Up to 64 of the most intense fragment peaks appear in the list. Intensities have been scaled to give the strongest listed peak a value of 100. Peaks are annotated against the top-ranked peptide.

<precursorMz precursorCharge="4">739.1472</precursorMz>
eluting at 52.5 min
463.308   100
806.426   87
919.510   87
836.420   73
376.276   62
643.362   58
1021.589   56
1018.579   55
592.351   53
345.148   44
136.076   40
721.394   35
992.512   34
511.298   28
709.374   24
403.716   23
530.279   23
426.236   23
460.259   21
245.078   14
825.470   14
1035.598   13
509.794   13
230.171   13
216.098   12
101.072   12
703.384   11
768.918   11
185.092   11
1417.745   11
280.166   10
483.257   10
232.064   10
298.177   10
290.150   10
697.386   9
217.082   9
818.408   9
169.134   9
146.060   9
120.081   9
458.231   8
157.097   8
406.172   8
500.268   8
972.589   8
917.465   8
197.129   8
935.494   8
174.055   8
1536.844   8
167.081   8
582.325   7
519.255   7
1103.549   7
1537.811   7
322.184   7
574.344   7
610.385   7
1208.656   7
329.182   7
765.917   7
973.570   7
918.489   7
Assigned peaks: y1 +K(+229.16) (376.276) | y2 +S (463.308) | y3 +E (592.351) | y4 +E (721.394) | y5 +D (836.420) | y6 +V (935.494) | y7 +G (992.512) | y11 (1417.745) | y11^2 (709.374) | y12^2 +L (765.917) | b3 +(+229.16)-GNE (530.279) | b4 +I (643.362) | b5 +Y (806.426) | b6 +L (919.510) | b7 +V (1018.579) | b8 +W(+3.99) (1208.656) | y3-18 (574.344) | y4-18 (703.384) | y5-18 (818.408) | y8-17 (1103.549) | int. GV (157.097) | int. PS-18 (167.081) | int. PS (185.092) | int. SQ (216.098) | int. ES (217.082) | int. DE (245.078) | int. LPS-18 (280.166) | int. VW(+3.99) (290.150) | int. LPS (298.177) | int. SQL (329.182) | int. W(+3.99)SQ (406.172) | int. SQLP (426.236) | int. PSLQG (483.257) | int. W(+3.99)SQL (519.255) | int. PSLQGV (582.325) | Q immonium (101.072) | Y immonium (136.076) | intact tag (230.171)
Match: (+229.16)-GNEIYLVW(+3.99)SQLPSLQGVDEESK(+229.16) (90%)
Bond coverage: 15 of 21; Protein's organism: Rattus norvegicus

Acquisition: The biological source of the sample is Rattus norvegicus. Conditions of this sample: material: adenohypophysis; multiplexed conditions: negative control and GnRH (gonadorelin) treated. Protease: trypsin. MS2 spectra: HCD, acquired on Q Exactive HF.